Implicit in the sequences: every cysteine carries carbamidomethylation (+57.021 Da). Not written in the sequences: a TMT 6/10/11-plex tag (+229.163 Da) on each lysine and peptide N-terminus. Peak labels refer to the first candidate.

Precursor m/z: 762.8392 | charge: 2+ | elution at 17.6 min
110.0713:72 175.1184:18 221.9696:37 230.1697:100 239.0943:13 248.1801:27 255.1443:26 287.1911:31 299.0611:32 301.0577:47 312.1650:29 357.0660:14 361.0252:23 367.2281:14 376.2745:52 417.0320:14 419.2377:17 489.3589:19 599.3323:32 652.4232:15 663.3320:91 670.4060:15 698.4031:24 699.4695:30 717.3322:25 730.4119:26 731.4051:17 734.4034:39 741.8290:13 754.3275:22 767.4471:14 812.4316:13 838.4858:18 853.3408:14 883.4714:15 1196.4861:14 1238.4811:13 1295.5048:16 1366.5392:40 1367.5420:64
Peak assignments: 175.1184 (y1 +R), 853.3408 (y7), 1238.4811 (y10 +PCQ), 287.1911 (b1 +G), 1196.4861 (b8), 255.1443 (y2-NH3), 312.1650 (y3-NH3), 754.3275 (parent-NH3²⁺), 230.1697 (tag ion)
Peptide call: GPCQGCFCGPR
Probability: 0.90
Mass error: +0.3 ppm
Bonds covered: 4 of 10
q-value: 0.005

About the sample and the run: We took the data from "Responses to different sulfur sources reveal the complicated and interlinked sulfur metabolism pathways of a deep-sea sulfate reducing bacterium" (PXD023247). The sample was prepared from Oceanidesulfovibrio marinus. Conditions of this sample: run type: fraction series; strain: CS1; material: cells. For digestion, trypsin was used. The spectra come from Q Exactive Plus, and fragmentation was by HCD.